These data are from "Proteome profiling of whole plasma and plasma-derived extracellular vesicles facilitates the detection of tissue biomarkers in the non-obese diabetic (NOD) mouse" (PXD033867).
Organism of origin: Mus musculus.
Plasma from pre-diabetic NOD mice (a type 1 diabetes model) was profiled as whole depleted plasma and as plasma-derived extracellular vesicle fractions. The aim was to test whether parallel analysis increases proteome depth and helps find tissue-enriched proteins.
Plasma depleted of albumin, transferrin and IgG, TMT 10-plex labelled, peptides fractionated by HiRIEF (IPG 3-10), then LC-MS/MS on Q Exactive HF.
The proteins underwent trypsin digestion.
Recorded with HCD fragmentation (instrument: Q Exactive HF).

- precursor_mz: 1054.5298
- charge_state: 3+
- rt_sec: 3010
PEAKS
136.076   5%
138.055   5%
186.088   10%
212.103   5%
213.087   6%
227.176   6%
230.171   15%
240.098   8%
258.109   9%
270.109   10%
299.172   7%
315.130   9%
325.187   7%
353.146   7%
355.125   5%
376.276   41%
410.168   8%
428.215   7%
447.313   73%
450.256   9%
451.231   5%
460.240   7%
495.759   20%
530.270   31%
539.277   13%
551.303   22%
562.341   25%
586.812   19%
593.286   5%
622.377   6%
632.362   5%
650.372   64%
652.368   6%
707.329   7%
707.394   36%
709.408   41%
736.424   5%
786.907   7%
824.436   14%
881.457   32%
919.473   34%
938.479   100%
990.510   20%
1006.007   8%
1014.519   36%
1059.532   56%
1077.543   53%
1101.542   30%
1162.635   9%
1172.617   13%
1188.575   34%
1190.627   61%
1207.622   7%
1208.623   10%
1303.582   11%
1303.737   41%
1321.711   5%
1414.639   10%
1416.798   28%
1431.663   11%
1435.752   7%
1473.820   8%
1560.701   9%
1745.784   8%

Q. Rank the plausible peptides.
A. [+229.1629]-GYTVGPDASIILGQEQDSYGGDFDAK[+229.1629]
How sure: very high
Lower-ranked matches: none close

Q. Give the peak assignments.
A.
| m/z | ion |
|---|---|
| 136.076 | imm(Y) |
| 186.088 | internal GQ |
| 213.087 | internal PD |
| 227.176 | internal II |
| 230.171 | tag ion |
| 240.098 | internal QE-H2O |
| 258.109 | internal QE |
| 270.109 | internal GPD |
| 299.172 | internal LGQ |
| 315.130 | internal GQE |
| 376.276 | y1 |
| 428.215 | internal LGQE |
| 447.313 | y2 |
| 450.256 | b2 |
| 551.303 | b3 |
| 562.341 | y3 |
| 622.377 | a4 |
| 632.362 | b4-H2O |
| 650.372 | b4 |
| 707.329 | y11-H2O^2 |
| 707.394 | b5 |
| 709.408 | y4 |
| 824.436 | y5 |
| 881.457 | y6 |
| 919.473 | b7 |
| 938.479 | y7 |
| 990.510 | b8 |
| 1059.532 | b9-H2O |
| 1077.543 | b9 |
| 1101.542 | y8 |
| 1162.635 | a10 |
| 1172.617 | b10-H2O |
| 1188.575 | y9 |
| 1190.627 | b10 |
| 1414.639 | y11-NH3 |
| 1416.798 | b12 |
| 1431.663 | y11 |
| 1473.820 | b13 |
| 1560.701 | y12 |
| 1745.784 | y14 |

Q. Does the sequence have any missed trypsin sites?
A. No.

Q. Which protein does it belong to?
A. C-reactive protein (Crp, P14847), residues 143 to 168.

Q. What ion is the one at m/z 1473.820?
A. Ion b13 is the peak at m/z 1473.820: the first 13 residues (GYTVGPDASIILG), charge 1+.